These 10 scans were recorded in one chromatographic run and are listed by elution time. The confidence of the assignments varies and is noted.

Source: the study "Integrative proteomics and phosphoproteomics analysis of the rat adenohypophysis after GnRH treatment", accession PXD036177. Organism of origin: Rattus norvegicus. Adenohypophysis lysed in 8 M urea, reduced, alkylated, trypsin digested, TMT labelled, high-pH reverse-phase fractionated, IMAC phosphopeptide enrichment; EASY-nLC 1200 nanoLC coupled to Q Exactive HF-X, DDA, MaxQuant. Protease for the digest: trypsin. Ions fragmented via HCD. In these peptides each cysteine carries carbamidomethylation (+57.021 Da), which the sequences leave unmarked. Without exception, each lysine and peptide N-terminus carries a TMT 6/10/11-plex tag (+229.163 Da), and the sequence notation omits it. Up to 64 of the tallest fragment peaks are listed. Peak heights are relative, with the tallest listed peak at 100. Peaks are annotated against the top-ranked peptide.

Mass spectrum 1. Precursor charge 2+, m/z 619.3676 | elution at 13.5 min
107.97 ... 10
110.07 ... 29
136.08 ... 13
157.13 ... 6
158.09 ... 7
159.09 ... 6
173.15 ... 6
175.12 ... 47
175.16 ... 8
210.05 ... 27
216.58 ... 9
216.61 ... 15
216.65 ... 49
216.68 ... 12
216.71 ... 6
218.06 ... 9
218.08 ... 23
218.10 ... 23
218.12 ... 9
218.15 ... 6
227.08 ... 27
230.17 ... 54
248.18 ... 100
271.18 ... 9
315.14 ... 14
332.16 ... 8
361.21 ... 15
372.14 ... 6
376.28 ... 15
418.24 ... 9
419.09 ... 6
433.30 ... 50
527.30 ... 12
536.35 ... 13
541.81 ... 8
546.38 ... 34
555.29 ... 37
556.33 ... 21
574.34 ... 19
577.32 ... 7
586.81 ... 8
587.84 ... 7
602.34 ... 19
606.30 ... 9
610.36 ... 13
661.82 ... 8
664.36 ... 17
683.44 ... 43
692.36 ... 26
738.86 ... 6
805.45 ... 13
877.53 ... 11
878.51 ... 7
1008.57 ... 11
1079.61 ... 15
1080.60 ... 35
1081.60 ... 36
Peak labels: whole tag (230.17); y2 (433.30); y4 (683.44); b3 (555.29); y3 (546.38); immonium H (110.07); b4 (692.36); a4 (664.36); b1 (361.21); y1 (376.28); b5 (805.45); precursor-H2O 2+ (610.36); a3 (527.30); y6 (877.53); b2 (418.24)
Interpretation: MGHHLGK
Probability: 99%
Alternatives: none
Molecular formula: C49[13C]8H94N14[15N]2O12S; Error: +3.2 ppm; Measured neutral mass: 1236.721 Da

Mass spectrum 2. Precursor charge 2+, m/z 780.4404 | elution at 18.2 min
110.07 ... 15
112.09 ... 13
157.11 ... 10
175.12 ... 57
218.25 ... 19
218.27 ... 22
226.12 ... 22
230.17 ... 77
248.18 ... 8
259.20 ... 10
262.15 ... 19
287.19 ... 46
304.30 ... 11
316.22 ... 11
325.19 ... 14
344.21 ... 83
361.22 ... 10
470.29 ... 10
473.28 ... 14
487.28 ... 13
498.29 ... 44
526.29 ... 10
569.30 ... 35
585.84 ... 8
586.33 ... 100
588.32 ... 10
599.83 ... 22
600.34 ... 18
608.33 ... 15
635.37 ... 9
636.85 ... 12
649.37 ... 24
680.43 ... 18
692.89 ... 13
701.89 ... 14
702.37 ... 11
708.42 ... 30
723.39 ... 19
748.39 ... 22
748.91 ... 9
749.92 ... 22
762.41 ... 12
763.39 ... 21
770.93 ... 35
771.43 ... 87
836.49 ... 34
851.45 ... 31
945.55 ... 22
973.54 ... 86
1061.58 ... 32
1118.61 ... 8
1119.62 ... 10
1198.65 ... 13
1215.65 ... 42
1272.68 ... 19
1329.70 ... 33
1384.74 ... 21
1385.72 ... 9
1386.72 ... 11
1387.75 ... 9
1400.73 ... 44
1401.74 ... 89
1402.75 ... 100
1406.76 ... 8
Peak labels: y5 (586.33); precursor-NH3 2+ (771.43); b9 (973.54); b2 (344.21); whole tag (230.17); y1 (175.12); b1 (287.19); b4 (498.29); y12 (1215.65); y5-NH3 (569.30); precursor-H2O 2+ (770.93); b8 (836.49); y10 (1061.58); y8 (851.45); b6 (708.42); b12 2+ (649.37); int. PQ (226.12); a9 (945.55); b11 2+ (599.83); b13 (1384.74); y7-NH3 (763.39); y2 (262.15); y6 (723.39); y13 (1272.68); a6 (680.43); y12 2+ (608.33); immonium H (110.07); int. PQV (325.19); b9 2+ (487.28); immonium R-NH3 (112.09); b13 2+ (692.89); b11 (1198.65); y7-H2O (762.41); y13 2+ (636.85); a2 (316.22); y3 (361.22); a4 (470.29); y1-H2O (157.11); a1 (259.20); y11 13C (1119.62); y11 (1118.61)
Interpretation: GGPGPLAGHPQVSR picked at isotope +1
Probability: 99%
Alternatives: none
Molecular formula: C65[13C]4H112N21[15N]O19; From protein: Protein transport protein Sec31A (Sec31a, Q9Z2Q1); Measured neutral mass: 1558.866 Da (M+1 peak)

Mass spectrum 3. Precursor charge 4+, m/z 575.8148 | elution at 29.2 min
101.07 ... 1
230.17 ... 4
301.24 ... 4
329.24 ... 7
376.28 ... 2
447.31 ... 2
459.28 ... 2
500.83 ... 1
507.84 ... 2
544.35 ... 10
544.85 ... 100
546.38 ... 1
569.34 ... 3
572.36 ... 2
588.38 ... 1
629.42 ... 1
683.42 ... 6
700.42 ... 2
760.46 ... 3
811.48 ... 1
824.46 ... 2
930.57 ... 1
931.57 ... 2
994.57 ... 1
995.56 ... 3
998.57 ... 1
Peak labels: whole tag (230.17); y4 (572.36); y5 (700.42); immonium Q (101.07)
Interpretation: LGPGQSEVAEELCQRLQR picked at isotope +1
Probability: 60%
Alternatives: another sequence or form, 40%
Measured neutral mass: 2299.230 Da (M+1 peak)

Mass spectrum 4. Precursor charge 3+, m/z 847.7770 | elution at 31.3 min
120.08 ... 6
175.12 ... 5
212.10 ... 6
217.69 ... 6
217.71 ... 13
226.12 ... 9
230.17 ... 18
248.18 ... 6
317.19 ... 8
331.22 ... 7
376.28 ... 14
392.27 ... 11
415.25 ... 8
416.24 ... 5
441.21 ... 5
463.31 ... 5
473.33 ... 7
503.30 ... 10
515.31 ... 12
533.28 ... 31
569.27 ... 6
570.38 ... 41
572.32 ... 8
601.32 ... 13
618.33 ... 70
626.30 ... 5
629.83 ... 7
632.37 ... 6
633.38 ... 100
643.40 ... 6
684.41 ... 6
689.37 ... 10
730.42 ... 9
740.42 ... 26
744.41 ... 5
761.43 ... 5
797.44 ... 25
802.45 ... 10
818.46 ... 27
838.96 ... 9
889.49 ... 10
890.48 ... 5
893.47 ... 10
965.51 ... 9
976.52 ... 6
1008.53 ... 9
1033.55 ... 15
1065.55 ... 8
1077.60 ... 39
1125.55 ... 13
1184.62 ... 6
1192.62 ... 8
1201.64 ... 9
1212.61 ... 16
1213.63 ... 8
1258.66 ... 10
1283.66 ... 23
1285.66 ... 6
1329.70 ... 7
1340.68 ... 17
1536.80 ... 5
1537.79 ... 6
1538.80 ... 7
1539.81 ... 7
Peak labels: no ion series assigned
Interpretation: not identified
Measured neutral mass: 2540.309 Da

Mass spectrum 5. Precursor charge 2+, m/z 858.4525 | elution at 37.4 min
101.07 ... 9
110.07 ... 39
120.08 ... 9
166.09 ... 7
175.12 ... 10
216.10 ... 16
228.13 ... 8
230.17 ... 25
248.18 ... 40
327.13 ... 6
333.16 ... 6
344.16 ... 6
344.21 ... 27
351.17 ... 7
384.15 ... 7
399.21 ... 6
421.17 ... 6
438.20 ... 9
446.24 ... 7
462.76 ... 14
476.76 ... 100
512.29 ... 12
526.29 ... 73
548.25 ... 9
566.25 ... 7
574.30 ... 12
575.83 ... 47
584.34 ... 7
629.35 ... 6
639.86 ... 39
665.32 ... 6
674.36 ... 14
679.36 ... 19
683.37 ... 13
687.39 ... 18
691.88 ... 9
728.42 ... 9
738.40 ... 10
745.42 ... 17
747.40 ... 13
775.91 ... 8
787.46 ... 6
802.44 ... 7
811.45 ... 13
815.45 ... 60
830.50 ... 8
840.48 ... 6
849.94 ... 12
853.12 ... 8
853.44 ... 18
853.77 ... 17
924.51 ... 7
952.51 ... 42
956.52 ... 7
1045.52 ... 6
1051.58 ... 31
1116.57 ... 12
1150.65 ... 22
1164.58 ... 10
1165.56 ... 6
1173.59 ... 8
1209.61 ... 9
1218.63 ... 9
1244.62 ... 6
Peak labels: b6 2+ (476.76); b7 2+ (526.29); b5 (815.45); b8 2+ (575.83); b6 (952.51); b9 2+ (639.86); immonium H (110.07); b7 (1051.58); whole tag (230.17); b8 (1150.65); b4 (687.39); int. QS (216.10); b10-H2O 2+ (674.36); b11 2+ (747.40); b10 2+ (683.37); b3 (574.30); precursor-NH3 2+ (849.94); b11-H2O 2+ (738.40); y5-H2O (548.25); y4 (438.20); immonium Q (101.07); immonium F (120.08); int. VQ (228.13); b12 2+ (775.91); y1 (166.09); b2 (446.24); y5 (566.25); y3 (351.17); a6 (924.51); y6 (665.32); a5 (787.46); y3-H2O (333.16); int. QSQ (344.16); y4-NH3 (421.17)
Interpretation: SEQLQHVVQSQGF
Probability: 99%
Alternatives: none
Molecular formula: C72[13C]4H119N20[15N]O24; Error: +3.7 ppm; From protein: Protein transport protein Sec31A (Sec31a, Q9Z2Q1); Measured neutral mass: 1714.890 Da

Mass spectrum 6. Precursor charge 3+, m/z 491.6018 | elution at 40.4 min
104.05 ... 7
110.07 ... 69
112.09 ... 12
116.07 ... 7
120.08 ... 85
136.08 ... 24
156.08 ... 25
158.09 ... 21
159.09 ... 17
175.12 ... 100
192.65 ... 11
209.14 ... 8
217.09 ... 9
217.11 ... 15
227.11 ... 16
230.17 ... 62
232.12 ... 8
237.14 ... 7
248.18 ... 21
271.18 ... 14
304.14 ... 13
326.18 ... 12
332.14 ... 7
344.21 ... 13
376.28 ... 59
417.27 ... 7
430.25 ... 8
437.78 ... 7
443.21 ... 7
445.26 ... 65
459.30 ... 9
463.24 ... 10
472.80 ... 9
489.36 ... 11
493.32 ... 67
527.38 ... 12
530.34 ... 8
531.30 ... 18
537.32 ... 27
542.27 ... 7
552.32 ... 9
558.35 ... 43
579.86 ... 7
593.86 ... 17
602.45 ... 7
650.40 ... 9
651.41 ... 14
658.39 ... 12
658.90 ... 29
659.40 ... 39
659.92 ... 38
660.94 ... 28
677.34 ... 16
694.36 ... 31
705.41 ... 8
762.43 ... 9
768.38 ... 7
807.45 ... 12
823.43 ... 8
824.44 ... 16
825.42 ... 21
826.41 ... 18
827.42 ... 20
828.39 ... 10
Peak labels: immonium F (120.08); immonium H (110.07); b2 (445.26); whole tag (230.17); b3 (558.35); y1 (156.08); y2 (227.11); b1 (344.21); y3 (326.18); y4 (463.24); b5 (762.43); y4 2+ (232.12); b4 (705.41); y7 (768.38); a2 (417.27); int. GTFH (443.21)
Interpretation: NTLFGTFHVAH
Probability: 99%
Alternatives: none
Molecular formula: C66[13C]4H102N17[15N]O17; Error: +4.1 ppm; Measured neutral mass: 1471.784 Da

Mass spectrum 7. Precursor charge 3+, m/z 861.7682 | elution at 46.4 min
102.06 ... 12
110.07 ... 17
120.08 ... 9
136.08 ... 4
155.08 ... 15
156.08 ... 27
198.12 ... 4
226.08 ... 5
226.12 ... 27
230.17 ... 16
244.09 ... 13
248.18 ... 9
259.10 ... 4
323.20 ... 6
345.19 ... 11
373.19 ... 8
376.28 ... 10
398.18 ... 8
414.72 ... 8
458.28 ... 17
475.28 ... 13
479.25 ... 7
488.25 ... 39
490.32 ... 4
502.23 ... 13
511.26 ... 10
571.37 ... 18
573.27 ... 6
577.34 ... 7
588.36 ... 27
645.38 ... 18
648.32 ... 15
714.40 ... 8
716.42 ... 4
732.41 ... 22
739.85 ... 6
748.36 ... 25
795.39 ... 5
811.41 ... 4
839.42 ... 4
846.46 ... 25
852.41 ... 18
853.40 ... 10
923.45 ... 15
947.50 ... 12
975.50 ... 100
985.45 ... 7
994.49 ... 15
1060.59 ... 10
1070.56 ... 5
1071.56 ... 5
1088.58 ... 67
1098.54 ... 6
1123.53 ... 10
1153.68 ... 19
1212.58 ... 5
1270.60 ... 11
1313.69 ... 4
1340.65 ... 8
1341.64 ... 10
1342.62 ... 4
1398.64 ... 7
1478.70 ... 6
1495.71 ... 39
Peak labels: b8 (975.50); b9 (1088.58); y14 (1495.71); b4 (588.36); int. PGA (226.12); y1 (156.08); y14 2+ (748.36); b7 (846.46); b6 (732.41); y7 (852.41); b5 (645.38); immonium H (110.07); whole tag (230.17); int. PG (155.08); y9 (994.49); y5 (648.32); y8 (923.45); b3 (475.28); int. PGAFE (502.23); int. NE (244.09); a8 (947.50); immonium E (102.06); y11 (1270.60); y10 (1123.53); y12 (1341.64); a9 (1060.59); y4 (511.26); immonium F (120.08); y3 (398.18); int. PGAF (373.19); b6-H2O (714.40); y13 (1398.64); int. PGAFEA (573.27); y14-NH3 2+ (739.85); y14-NH3 (1478.70); b9-NH3 (1071.56); int. NE-H2O (226.08); b9-H2O (1070.56); y6 (795.39); int. GSN (259.10); b12 (1313.69)
Interpretation: SGTIGSNELPGAFEAAGFHLNQH
Probability: 99%
Alternatives: none
Molecular formula: C111[13C]4H172N31[15N]O36; Error: +4.3 ppm; Measured neutral mass: 2582.283 Da

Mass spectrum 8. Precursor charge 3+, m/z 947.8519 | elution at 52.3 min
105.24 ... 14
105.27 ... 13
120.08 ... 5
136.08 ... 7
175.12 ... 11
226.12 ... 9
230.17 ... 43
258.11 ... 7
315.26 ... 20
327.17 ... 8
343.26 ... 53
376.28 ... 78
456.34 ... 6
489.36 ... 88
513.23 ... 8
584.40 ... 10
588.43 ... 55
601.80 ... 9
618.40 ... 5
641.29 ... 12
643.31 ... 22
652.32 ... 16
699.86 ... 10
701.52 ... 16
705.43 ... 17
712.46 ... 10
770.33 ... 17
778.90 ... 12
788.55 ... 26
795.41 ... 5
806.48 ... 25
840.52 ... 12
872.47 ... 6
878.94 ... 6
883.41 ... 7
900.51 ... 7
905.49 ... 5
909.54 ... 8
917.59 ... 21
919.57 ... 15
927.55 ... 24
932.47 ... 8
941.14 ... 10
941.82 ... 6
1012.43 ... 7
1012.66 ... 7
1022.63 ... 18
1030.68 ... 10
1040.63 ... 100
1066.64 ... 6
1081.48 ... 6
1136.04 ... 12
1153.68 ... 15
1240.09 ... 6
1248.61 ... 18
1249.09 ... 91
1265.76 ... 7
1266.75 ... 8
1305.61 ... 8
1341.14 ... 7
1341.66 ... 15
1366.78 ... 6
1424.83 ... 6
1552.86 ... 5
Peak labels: y2 (489.36); y1 (376.28); whole tag (230.17); y5 (806.48); b9-H2O 2+ (643.31); y4 (705.43); b9 2+ (652.32); y8 (1153.68); y6 (919.57); b12-H2O 2+ (778.90); b10-H2O 2+ (699.86); b8 2+ (601.80); y9 (1266.75); b14-H2O 2+ (878.94); y11 (1424.83); b5 (872.47); y7 (1066.64); y3 (618.40); immonium F (120.08)
Interpretation: FHNIMSNETIGTLSFLTSEIK picked at isotope +1
Probability: 99%
Alternatives: none
Molecular formula: C122[13C]8H208N28[15N]2O38S; From protein: Ubiquitin conjugation factor E4 A (Ube4a, Q6P7A2); Measured neutral mass: 2840.534 Da (M+1 peak)

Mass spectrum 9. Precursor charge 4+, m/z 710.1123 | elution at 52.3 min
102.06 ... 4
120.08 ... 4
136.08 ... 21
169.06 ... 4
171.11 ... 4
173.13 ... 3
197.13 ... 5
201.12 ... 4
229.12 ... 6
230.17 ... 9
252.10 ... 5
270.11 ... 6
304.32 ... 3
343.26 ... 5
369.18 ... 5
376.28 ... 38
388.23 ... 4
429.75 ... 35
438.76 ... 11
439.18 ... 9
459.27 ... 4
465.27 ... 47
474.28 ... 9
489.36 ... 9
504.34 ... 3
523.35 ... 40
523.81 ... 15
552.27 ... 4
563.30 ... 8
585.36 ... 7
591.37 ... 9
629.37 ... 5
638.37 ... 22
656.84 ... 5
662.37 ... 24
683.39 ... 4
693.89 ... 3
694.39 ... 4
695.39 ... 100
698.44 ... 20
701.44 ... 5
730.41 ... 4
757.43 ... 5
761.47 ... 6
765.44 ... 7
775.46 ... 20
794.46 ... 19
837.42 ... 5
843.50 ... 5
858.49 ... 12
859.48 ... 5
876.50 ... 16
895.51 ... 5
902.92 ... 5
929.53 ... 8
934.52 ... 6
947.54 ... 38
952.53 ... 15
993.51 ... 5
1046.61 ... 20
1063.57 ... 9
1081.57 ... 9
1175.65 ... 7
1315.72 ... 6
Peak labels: immonium Y (136.08); whole tag (230.17); y12 2+ (656.84); y6 (629.37); b1 (343.26); y7 (757.43); immonium E (102.06); y4 (459.27)
Interpretation: LPEGTTYEEYLGAEYLQAVGNIR plus a sodium ion in place of a proton (+21.982 Da), site not determined
Probability: 35%
Alternatives: another sequence or form, 65%
Measured neutral mass: 2836.420 Da

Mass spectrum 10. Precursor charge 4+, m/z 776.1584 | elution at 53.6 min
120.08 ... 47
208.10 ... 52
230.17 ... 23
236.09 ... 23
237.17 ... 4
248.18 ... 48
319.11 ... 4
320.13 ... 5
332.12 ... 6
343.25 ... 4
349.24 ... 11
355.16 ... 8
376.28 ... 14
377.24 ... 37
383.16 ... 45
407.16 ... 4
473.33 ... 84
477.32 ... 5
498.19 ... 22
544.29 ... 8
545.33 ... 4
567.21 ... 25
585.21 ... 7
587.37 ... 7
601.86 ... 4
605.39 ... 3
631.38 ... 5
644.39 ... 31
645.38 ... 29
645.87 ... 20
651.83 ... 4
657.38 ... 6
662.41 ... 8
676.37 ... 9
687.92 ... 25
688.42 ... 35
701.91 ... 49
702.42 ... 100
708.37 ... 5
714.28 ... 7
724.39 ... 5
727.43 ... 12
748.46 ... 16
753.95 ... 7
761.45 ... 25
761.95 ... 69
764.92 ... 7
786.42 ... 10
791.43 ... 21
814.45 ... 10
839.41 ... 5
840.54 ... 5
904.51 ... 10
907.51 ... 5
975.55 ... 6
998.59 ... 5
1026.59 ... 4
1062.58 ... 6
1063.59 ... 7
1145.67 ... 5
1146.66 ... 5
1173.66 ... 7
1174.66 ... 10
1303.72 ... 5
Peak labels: whole tag (230.17); y1 (376.28); y13 2+ (814.45); b5 (786.42); b3 (544.29); y12 2+ (764.92); b4 (657.38); y4 (724.39); y15 2+ (907.51); y11 2+ (708.37); y2 (477.32); y10 2+ (651.83)
Interpretation: AQDIEAGDGTTSVVIIAGSLLDSCTK and a sodium ion in place of a proton (+21.982 Da), position not fixed by the fragments
Probability: 40%
Alternatives: another sequence or form, 60%
Measured neutral mass: 3100.604 Da